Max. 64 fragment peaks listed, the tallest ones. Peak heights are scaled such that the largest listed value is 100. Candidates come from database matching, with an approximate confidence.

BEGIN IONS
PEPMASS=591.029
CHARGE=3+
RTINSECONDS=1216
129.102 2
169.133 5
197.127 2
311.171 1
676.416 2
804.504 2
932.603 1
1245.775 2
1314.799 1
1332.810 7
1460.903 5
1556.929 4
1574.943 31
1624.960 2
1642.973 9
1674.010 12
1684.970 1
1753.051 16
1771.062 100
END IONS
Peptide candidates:
1. PVNKSGGKAKKKKWSK [0.99]
Molecular formula: C80H139N25O20
Calculated monoisotopic mass: 1770.0628 Da
Explained intensity: 87%
Bonds covered: 9 of 15
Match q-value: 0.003
Order not fixed by the main ion series: G6-A9, K12-S15
Peak annotations:
ion	m/z
y5	676.42
y6	804.50
y7	932.60
y11	1245.78
y12	1332.81
y13	1460.90
y14	1574.94
y15	1674.01
b2	197.13
b3	311.17
b15	1624.96
y1-18	129.10
y12-18	1314.80
y14-18	1556.93
a2	169.13
p	1771.06

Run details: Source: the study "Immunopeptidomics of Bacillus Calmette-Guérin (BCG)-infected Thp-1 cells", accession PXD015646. Experimental condition: organism: Homo sapiens infected with Mycobacterium bovis BCG; strain: THP-1; material: macrophage-like cells (PMA-differentiated); treatment: infection with BCG-GFP; extract: HLA class I-bound peptides (W6/32 immunoprecipitation); fraction: pooled odd HPLC fractions. A protease was not used on the sample before the peptides were measured. Acquisition was done on Orbitrap Fusion Lumos.